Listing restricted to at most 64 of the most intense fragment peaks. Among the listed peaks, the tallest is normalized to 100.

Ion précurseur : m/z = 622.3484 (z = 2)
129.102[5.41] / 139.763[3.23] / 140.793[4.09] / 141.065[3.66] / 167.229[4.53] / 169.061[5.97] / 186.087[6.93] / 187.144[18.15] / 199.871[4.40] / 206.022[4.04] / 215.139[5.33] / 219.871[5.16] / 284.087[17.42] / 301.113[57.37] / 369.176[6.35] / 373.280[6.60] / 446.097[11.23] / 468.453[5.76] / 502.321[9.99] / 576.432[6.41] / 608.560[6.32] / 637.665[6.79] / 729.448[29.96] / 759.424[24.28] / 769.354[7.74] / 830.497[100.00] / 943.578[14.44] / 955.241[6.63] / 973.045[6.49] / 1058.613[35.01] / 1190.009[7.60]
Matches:
#1 ANDLTNIEILK [0.99]
Elemental formula: C54H94N14O19
Calculated mass: 1242.6820 Da
Error: +0.2 ppm
Explained intensity: 71%
Cleavages seen: 6 of 10
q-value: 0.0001
Observed mass: 1242.682 Da
Peak annotations: 129.102 y1-H2O+ | 169.061 b2-NH3+ | 186.087 b2+ | 187.144 LT-CO internal | 215.139 LT internal | 284.087 b3-NH3+ | 301.113 b3+ | 373.280 y3+ | 502.321 y4+ | 729.448 y6+ | 830.497 y7+ | 943.578 y8+ | 1058.613 y9+

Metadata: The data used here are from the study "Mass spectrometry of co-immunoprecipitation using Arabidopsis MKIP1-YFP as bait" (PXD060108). The sample comes from Arabidopsis thaliana. Conditions of this sample: strain: Col-0; extract: anti-YFP co-immunoprecipitate. enzyme=trypsin. The peptides were measured on Q Exactive. Where isotope peaks gave a fragment's charge, it was converted to its singly charged m/z.